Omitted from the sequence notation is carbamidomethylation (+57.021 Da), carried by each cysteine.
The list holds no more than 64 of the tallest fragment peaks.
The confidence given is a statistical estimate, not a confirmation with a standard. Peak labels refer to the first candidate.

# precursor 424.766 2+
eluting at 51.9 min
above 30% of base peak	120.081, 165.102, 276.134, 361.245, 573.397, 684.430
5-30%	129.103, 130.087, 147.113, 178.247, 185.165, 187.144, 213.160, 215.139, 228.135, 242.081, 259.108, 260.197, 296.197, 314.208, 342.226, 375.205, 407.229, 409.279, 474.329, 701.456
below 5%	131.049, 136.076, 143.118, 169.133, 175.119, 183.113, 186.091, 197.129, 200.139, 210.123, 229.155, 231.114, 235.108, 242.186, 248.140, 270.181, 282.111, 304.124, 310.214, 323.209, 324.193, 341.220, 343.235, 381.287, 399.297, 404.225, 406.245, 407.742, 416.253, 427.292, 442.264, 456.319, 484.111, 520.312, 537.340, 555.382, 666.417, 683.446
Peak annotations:
y1+ +K	147.113
y2+ +I	260.197
y3+ +T	361.245
y4+ +I	474.329
y5+ +V	573.397
y6+ +Q	701.456
b2+ +FQ	276.134
b3+ +V	375.205
y1-H2O+	129.103
y1-NH3+	130.087
y2-H2O+	242.186
y3-H2O+	343.235
y4-H2O+	456.319
y4-NH3++	229.155
y5-H2O+	555.382
y6-H2O+	683.446
y6-NH3+	684.430
y6-H2O++	342.226
b2-NH3+	259.108
a2+	248.140
parent-NH3++	416.253
internal VI-CO	185.165
internal IT-CO	187.144
internal IT-H2O	197.129
internal QV-CO	200.139
internal VI	213.160
internal IT	215.139
internal QV	228.135
internal VIT-H2O	296.197
internal VIT	314.208
internal QVI	341.220
internal VITI	427.292
internal QVIT	442.264
imm. F	120.081
Possible sequences:
1) FQVITIK (99%)
Molecular formula: C41H69N9O10 | Intensity explained: 79% | Backbone bonds with an ion: 6 of 6 | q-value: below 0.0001 | From protein: AAA+ ATPase domain-containing protein (Moth_0638, Q2RKS3) | Protein's organism: Moorella thermoacetica | Neutral mass: 847.517 Da

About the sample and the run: The origin of the sample is Moorella thermoacetica ATCC 39073. Recorded for this sample: strain: ATCC 39073. Protein digestion was performed with trypsin. Recorded with HCD fragmentation (instrument: Orbitrap Fusion Lumos).